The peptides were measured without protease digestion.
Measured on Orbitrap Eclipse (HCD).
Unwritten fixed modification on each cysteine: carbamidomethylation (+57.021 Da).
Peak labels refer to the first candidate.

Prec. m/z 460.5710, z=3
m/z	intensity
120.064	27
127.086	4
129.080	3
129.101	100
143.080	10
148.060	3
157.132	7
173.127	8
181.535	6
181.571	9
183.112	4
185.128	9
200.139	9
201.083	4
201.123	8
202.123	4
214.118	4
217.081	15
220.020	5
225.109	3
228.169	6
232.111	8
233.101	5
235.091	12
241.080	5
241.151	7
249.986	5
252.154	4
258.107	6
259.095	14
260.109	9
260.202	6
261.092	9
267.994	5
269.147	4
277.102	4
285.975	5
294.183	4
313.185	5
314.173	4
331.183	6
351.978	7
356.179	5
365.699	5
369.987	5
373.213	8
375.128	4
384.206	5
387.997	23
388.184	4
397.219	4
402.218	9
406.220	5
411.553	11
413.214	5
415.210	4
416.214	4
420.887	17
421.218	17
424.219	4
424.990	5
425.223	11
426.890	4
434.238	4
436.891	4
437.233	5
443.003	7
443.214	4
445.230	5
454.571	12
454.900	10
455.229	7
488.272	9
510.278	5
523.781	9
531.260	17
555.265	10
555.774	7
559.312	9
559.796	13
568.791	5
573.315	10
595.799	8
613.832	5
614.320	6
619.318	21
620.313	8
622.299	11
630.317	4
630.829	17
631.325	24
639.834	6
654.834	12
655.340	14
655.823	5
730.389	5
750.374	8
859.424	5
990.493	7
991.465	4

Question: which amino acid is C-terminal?
Threonine (T).

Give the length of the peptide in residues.
Peptide length = 12 residues.

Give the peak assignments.
- y1, 120.06
- b3-18(2+), 127.09
- b2, 143.08
- y2-18, 217.08
- y2, 235.09
- b4-18, 384.21
- b4, 402.22
- y10(3+), 413.21
- y7-18(2+), 416.21
- y7(2+), 425.22
- y11(3+), 436.89
- parent-18(3+), 454.57
- parent-17(3+), 454.90
- b9(2+), 523.78
- b5, 531.26
- y9(2+), 555.27
- b10(2+), 573.32
- y10(2+), 619.32
- b11-17(2+), 622.30
- b6, 630.32
- b11(2+), 630.83
- b11(2+) iso1, 631.33
- y11(2+), 654.83
- y11(2+) iso1, 655.34
- y6, 750.37

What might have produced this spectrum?
AAKMEVKKCVDT (99%)